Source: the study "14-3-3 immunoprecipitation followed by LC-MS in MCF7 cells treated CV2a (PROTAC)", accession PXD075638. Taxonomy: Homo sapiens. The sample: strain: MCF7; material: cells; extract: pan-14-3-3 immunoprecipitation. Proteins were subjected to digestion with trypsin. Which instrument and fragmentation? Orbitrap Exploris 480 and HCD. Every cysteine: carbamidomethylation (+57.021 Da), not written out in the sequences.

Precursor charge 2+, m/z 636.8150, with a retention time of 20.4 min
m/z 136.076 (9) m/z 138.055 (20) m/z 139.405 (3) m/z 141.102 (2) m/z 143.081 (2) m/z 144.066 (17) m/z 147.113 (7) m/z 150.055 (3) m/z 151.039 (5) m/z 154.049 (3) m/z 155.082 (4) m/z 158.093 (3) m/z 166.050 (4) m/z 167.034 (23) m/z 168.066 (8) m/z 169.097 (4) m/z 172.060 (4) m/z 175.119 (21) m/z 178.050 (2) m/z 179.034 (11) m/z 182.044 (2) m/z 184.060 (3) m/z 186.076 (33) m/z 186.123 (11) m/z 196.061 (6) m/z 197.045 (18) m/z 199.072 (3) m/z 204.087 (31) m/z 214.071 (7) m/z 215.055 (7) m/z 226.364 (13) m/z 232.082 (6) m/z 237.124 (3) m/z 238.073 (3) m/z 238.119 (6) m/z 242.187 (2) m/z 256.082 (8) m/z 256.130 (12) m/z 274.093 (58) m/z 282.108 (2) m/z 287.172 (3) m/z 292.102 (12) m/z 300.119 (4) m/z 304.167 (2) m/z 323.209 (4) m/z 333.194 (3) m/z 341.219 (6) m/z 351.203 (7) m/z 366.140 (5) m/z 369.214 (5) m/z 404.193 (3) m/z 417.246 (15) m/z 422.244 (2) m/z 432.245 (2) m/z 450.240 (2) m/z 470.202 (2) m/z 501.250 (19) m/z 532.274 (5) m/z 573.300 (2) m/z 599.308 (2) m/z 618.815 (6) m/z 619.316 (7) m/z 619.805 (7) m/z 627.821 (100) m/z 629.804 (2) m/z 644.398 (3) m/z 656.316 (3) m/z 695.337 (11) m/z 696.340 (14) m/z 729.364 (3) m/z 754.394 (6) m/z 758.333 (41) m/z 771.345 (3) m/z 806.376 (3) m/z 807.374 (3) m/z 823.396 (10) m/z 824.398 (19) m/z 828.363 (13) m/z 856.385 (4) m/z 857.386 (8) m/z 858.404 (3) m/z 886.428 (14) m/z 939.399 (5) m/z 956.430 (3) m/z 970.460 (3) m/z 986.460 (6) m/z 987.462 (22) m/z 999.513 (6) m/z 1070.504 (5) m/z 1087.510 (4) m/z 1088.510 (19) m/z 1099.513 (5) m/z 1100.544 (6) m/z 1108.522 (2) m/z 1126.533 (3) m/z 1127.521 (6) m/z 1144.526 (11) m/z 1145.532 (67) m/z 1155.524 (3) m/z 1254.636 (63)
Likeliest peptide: KGTYQYDLER
P(correct): 99%
Backbone bonds with an ion: 8 of 9; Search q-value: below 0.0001; Source protein: A-kinase anchor protein 13 (AKAP13, Q12802); Species: Homo sapiens
Fragment assignments: 175.119 y(1) +R, 417.246 y(3) +LE, 532.274 y(4) +D, 695.337 y(5) +Y, 823.396 y(6) +Q, 986.460 y(7) +Y, 1087.510 y(8) +T, 1144.526 y(9) +G, 186.123 b(2) +KG, 287.172 b(3) +T, 450.240 b(4) +Y, 856.385 b(7) +QYD, 158.093 y(1)-NH3, 806.376 y(6)-NH3, 169.097 b(2)-NH3, 422.244 a(4), 136.076 Y immonium